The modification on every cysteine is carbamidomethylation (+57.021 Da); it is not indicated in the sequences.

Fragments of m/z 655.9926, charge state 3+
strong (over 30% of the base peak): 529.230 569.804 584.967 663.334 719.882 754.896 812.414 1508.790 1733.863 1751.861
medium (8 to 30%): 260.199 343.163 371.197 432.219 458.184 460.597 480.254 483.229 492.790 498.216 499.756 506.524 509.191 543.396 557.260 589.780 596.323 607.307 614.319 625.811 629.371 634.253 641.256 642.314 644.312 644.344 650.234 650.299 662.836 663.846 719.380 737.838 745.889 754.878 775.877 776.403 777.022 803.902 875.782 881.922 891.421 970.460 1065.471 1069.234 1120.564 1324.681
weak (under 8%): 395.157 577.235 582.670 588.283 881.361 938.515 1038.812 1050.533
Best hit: N(deam)VQDAIADAEQRGEHALK
Chance of being right: 0.85
Runners-up: NVQ(deam)DAIADAEQRGEHALK, 0.05
Mods: deamidation on N1
Formula: C81H132N26O31
Calculated mass: 1964.9552 Da
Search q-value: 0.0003
Source protein: Keratin, type II cytoskeletal 2 epidermal (KRT2, P35908)
Position in protein: 419-436
Order not shown by the fragments: N1-V2, A7-D8, A9-E10, Q11-A16, L17-K18
Fragment annotation, taking the likeliest candidate: {"y16": 1751.861, "y14": 1508.790, "y16-H2O": 1733.863, "y14^2": 754.896, "y15^2": 812.414, "b5": 529.230, "y10^2": 569.804, "a6": 614.319, "y15-NH3^2": 803.902, "b4": 458.184, "y13^2": 719.380, "DAIA internal": 371.197, "b3": 343.163, "y12^2": 662.836, "b6": 642.314, "y2": 260.199, "y14-H2O^2": 745.889, "y12": 1324.681, "y8": 938.515, "y9-NH3": 1050.533}

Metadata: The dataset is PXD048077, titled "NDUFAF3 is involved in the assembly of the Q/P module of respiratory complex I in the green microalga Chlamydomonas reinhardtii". The sample comes from Chlamydomonas reinhardtii. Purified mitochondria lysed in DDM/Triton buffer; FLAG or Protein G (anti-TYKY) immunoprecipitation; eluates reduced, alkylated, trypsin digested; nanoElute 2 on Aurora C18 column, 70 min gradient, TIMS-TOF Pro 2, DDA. The sample: material: purified mitochondria; extract: immunoprecipitation eluate. Proteolysis: trypsin. Instrument = Q Exactive.